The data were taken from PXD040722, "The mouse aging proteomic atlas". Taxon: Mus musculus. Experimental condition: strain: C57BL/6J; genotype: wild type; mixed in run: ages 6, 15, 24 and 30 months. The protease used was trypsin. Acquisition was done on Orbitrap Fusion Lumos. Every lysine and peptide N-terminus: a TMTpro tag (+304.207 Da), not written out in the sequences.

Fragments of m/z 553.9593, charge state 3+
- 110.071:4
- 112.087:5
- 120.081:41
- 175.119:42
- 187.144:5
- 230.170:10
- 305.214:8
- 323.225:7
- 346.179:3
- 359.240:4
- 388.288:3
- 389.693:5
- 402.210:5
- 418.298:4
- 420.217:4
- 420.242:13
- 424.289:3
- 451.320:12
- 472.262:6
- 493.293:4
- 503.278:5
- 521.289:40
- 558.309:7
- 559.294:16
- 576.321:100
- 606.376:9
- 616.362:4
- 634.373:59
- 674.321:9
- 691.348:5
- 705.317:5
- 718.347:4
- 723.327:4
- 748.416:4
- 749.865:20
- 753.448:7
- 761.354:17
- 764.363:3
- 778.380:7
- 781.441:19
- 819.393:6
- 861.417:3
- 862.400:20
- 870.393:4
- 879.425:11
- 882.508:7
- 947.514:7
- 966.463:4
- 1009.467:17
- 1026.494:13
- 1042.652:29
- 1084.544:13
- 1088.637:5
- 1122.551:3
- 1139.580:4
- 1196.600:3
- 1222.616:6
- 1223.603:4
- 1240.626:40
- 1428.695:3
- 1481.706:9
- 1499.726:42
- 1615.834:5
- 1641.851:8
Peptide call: DTLFTSDSGTRR
P(correct): 0.99
Molecular formula: C63[13C]7H115N19[15N]2O25
Precursor mass error: +0.7 ppm
Source protein: Collagen alpha-1(XIV) chain (Col14a1, Q80X19)
Order not shown by the fragments: S8-R11
Fragment matches:
175.119  y1
576.321  y5
691.348  y6
346.179  y6 2+
778.380  y7
389.693  y7 2+
879.425  y8
1026.494  y9
1139.580  y10
1240.626  y11
420.242  b1
521.289  b2
634.373  b3
781.441  b4
1084.544  b7
472.262  y4-NH3
558.309  y5-H2O
559.294  y5-NH3
674.321  y6-NH3
761.354  y7-NH3
861.417  y8-H2O
862.400  y8-NH3
1009.467  y9-NH3
1122.551  y10-NH3
1222.616  y11-H2O
1223.603  y11-NH3
503.278  b2-H2O
616.362  b3-H2O
493.293  a2
606.376  a3
753.448  a4
402.210  int(SGTR)
112.087  imm R-NH3
120.081  imm F
305.214  intact tag